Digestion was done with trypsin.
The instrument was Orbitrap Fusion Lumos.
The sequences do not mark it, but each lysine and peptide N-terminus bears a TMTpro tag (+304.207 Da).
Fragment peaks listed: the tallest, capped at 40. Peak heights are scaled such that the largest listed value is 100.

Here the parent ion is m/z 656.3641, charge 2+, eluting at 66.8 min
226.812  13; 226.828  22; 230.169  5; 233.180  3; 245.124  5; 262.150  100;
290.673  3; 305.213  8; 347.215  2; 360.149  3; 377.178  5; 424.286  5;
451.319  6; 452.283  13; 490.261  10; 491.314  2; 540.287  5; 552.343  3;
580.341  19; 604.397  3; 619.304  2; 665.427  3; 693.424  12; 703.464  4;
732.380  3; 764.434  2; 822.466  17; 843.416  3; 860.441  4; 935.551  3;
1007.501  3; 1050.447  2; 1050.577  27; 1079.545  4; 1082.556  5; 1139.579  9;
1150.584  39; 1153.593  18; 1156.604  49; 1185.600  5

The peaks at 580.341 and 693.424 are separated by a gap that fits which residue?
Observed difference: 113.083. Matching residue: leucine or isoleucine (L/I). Residue mass: 113.084.

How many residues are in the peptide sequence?
Residues: 8.

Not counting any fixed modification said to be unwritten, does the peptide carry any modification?
Modifications to report: none.

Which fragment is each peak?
[(262.150, "y2"), (377.178, "y3"), (490.261, "y4"), (619.304, "y5"), (732.380, "y6"), (860.441, "y7"), (452.283, "b1"), (580.341, "b2"), (693.424, "b3"), (822.466, "b4"), (935.551, "b5"), (1050.577, "b6"), (245.124, "y2-NH3"), (360.149, "y3-NH3"), (843.416, "y7-NH3"), (424.286, "a1"), (552.343, "a2"), (665.427, "a3"), (305.213, "tag ion")]

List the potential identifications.
FQIEIDSR
Reliability: near certain, 99%

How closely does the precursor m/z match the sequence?
Referenced to the computed m/z of 656.3650, the error is -1.4 ppm.

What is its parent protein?
DOMON-like domain-containing protein (Bd2499, Q6MKA7), residues 123 to 130.

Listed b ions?
b1, b2, b3, b4, b5 and b6.

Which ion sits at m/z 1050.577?
For m/z 1050.577, the assignment is b6: the first 6 residues (FQIEID), charge 1+.